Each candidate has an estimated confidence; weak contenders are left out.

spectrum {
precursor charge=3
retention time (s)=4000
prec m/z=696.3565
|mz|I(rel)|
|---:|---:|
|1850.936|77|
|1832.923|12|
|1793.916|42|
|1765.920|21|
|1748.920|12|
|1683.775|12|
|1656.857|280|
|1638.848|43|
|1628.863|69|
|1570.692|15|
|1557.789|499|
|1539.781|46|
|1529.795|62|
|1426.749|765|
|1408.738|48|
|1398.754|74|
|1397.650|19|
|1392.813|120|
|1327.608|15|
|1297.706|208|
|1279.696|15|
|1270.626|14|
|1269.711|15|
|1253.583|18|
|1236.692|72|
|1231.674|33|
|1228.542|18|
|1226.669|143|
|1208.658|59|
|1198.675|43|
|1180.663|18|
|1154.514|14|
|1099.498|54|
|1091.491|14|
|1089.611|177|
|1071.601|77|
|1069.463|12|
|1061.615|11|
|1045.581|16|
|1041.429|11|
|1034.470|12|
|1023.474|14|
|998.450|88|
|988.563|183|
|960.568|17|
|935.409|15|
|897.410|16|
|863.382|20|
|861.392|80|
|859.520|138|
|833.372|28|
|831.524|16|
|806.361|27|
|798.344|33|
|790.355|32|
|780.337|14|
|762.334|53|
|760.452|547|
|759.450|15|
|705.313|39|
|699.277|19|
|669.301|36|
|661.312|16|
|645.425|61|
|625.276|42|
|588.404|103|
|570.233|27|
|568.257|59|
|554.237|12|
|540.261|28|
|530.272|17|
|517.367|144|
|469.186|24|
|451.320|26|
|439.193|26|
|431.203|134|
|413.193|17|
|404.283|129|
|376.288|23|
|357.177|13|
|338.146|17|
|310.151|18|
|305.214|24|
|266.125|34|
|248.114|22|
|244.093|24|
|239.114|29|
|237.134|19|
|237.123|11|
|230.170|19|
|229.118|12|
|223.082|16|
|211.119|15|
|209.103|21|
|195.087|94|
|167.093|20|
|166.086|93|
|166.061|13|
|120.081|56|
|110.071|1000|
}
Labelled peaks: 110.071: imm H, 120.081: imm F, 166.086: y1+, 167.093: HG-CO internal, 195.087: HG internal, 209.103: HA internal, 211.119: TH-CO internal, 229.118: VE internal, 237.123: y2+, 237.134: VH internal, 239.114: TH internal, 244.093: AGD internal, 266.125: HGA internal, 305.214: cleaved tag, 310.151: THA internal, 338.146: HAE internal, 357.177: LAGD internal, 376.288: a1+, 404.283: b1+, 413.193: y4-H2O+, 431.203: y4+, 439.193: ETHA internal, 469.186: HAEM internal, 517.367: b2+, 530.272: y5+, 588.404: b3+, 645.425: b4+, 661.312: y6+, 760.452: b5+, 790.355: y7+, 831.524: a6+, 859.520: b6+, 861.392: y8+, 960.568: a7+, 988.563: b7+, 998.450: y9+, 1061.615: a8+, 1071.601: b8-H2O+, 1089.611: b8+, 1099.498: y10+, 1198.675: a9+, 1208.658: b9-H2O+, 1226.669: b9+, 1228.542: y11+, 1269.711: a10+, 1279.696: b10-H2O+, 1297.706: b10+, 1327.608: y12+, 1398.754: a11+, 1408.738: b11-H2O+, 1426.749: b11+, 1529.795: a12+, 1539.781: b12-H2O+, 1557.789: b12+, 1570.692: y15+, 1628.863: a13+, 1638.848: b13-H2O+, 1656.857: b13+, 1683.775: y16+, 1765.920: a14+, 1793.916: b14+, 1832.923: b15-H2O+, 1850.936: b15+
Call: [TMTpro]-VLAGDVETHAEMVHGAF (firm, 99%)
Elemental formula: C86[13C]7H144N22[15N]2O28S
Mass error: -0.1 ppm
Matched intensity: 86%
Bonds covered: 16 of 16
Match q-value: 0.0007
Protein: Adenylyl cyclase-associated protein 2 (Cap2, P52481)
Position in protein: 67-83
Precursor neutral mass: 2086.048 Da
Specificity: one end was not made by the enzyme

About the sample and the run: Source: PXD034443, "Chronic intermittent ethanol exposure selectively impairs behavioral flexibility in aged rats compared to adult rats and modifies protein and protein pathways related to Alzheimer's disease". The sample analysed here came from Rattus norvegicus. Sample details: material: hippocampus; time: young adult (8 weeks old at start); tmt mix: ethanol gavage and water gavage rats; fraction: 18. Digestion protease: trypsin. For these measurements the instrument was Q Exactive HF.